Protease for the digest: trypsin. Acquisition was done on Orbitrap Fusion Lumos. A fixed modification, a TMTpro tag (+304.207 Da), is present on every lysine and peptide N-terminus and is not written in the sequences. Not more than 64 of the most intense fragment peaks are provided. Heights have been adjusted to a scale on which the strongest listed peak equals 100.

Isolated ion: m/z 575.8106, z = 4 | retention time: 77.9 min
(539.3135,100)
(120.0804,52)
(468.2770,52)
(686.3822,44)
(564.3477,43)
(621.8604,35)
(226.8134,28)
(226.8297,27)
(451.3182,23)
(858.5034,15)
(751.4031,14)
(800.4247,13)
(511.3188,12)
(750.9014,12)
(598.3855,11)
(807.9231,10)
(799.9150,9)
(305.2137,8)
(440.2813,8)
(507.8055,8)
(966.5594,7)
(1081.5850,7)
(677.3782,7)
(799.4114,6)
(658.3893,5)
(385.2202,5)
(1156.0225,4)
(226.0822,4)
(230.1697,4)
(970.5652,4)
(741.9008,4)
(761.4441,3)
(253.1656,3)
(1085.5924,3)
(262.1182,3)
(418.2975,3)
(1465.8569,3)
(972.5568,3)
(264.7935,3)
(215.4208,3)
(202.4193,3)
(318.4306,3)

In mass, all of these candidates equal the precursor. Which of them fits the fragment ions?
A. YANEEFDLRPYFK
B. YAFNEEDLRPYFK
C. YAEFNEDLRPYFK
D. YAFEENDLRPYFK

Option B, YAFNEEDLRPYFK. Matched b and y ions per candidate: 9 for A, 13 for B, 10 for C and 11 for D.

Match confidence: very strong, 99%
Peak labels: immonium F = 120.0804; int. FN = 262.1182; tag ion = 305.2137; int. DLR = 385.2202; a1 = 440.2813; y1 = 451.3182; b1 = 468.2770; y5^2+ = 507.8055; a2 = 511.3188; b2 = 539.3135; y6^2+ = 564.3477; y2 = 598.3855; y7^2+ = 621.8604; a3 = 658.3893; y8-H2O^2+ = 677.3782; b3 = 686.3822; y9-H2O^2+ = 741.9008; y9^2+ = 750.9014; y9^2+ isotope = 751.4031; y3 = 761.4441; y10-NH3^2+ = 799.4114; y10-NH3^2+ isotope = 799.9150; b4 = 800.4247; y10^2+ = 807.9231; y4 = 858.5034